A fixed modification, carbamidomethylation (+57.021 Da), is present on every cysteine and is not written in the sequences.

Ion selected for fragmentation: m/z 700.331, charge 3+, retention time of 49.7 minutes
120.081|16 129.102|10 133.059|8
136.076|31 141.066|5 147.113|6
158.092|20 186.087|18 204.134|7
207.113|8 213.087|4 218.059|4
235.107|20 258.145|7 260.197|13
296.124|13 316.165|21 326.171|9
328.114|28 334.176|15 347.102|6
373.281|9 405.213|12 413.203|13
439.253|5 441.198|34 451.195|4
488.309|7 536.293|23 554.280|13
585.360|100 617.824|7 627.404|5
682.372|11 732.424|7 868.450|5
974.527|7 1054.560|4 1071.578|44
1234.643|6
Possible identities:
1) NAGCEVSFYPGNAGTKLEGK	highly likely
Mods: only the fixed ones; Calculated monoisotopic mass: 2097.9790 Da; Bonds covered: 7 of 19; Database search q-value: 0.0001; Residues the ladder does not order: N1-A2, G3-F8, G11-A13, G14-E18
Peak identities:
imm. F 120.081
y1-H2O 129.102
imm. Y 136.076
y1 147.113
a2 158.092
b2 186.087
y2 204.134
int VSF-H2O 316.165
int VSF 334.176
int GCE 347.102
y11++ 536.293
y12++ 617.824
y7 732.424
y10 974.527
y11-NH3 1054.560
y11 1071.578
y12 1234.643

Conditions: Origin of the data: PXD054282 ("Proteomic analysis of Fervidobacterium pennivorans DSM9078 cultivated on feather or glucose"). The sample analysed here came from Fervidobacterium pennivorans DSM 9078. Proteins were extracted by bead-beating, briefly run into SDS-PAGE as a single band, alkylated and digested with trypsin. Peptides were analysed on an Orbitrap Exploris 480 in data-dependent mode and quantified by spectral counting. The sample: strain: DSM 9078; genome: CP003260. Protein cleavage by trypsin. The instrument in this experiment was Orbitrap Exploris 480.